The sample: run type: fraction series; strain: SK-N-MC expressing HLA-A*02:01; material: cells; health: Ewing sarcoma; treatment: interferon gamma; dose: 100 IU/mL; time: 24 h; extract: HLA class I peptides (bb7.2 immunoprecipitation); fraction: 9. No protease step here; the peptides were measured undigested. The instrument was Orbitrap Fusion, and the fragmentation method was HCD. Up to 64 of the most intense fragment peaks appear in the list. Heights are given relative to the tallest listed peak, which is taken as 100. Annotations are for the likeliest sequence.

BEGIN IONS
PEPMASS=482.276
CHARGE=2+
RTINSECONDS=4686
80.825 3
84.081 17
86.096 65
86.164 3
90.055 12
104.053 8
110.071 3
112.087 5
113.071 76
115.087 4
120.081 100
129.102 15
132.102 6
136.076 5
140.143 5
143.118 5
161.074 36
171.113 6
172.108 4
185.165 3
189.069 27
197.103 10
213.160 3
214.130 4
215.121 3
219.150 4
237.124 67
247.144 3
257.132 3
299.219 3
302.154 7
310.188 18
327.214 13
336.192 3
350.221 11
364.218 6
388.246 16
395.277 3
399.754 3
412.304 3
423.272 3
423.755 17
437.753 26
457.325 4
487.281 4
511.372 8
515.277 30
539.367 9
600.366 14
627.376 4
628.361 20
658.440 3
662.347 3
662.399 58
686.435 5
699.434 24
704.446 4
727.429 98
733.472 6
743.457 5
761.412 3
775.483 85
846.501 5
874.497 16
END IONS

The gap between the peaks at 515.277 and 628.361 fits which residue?
The gap comes to 113.084. The residue that fits is leucine or isoleucine (L/I), residue mass 113.084.

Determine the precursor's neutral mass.
Result 962.537 Da; calc: (m/z − 1.00728) × 2.

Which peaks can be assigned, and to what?
90.055 y1; 237.124 y2; 336.192 y3; 662.399 y6; 775.483 y7; 388.246 y7++; 189.069 b2; 302.154 b3; 515.277 b5; 628.361 b6; 727.429 b7; 364.218 b7++; 874.497 b8; 437.753 b8++; 161.074 a2; 487.281 a5; 600.366 a6; 699.434 a7; 846.501 a8; 143.118 internal LG-CO; 171.113 internal LG; 185.165 internal IV-CO; 213.160 internal IV; 214.130 internal GR; 219.150 internal VF-CO; 247.144 internal VF; 327.214 internal LGR; 86.096 imm. L/I; 104.053 imm. M; 112.087 imm. R-NH3; 120.081 imm. F

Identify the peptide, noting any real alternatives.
{"GMLGRIVFA": 0.99}

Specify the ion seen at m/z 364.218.
Ion b7++ is the peak at m/z 364.218: the first 7 residues (GMLGRIV), charge 2+.